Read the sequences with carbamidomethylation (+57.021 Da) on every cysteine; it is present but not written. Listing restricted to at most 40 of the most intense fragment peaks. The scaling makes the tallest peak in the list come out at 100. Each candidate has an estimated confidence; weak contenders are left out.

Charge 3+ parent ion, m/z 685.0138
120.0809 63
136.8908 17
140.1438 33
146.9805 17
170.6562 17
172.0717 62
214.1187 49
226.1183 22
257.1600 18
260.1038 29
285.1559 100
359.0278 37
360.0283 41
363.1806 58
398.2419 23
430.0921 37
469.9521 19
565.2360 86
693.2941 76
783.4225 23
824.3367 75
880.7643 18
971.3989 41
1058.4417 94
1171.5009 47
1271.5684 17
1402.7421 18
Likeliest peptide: NGLLASGIGVISFMQSDMGR (99%)
Modifications: none | Chemical formula: C87H145N25O28S2 | Theoretical neutral mass: 2052.0132 Da | Bonds covered: 11 of 19 | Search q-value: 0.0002 | Protein match: Transmembrane protein 160 (TMEM160, Q9NX00) | Position in protein: 77-96 | Neutral mass: 2052.020 Da
Explained peaks: 120.0809 is Imm-F, 172.0717 is b2, 257.1600 is a3, 260.1038 is int MQ, 285.1559 is b3, 363.1806 is y3, 398.2419 is b4, 565.2360 is y5, 693.2941 is y6, 783.4225 is b9, 824.3367 is y7, 971.3989 is y8, 1058.4417 is y9, 1171.5009 is y10

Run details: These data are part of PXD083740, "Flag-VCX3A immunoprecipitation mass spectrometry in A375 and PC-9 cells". Source organism: Homo sapiens. Sample conditions: material: nuclear extract; genotype: doxycycline-inducible 3xFlag-VCX3A; extract: anti-Flag immunoprecipitate. The protease used was trypsin. Spectra were recorded on Q Exactive HF using HCD fragmentation.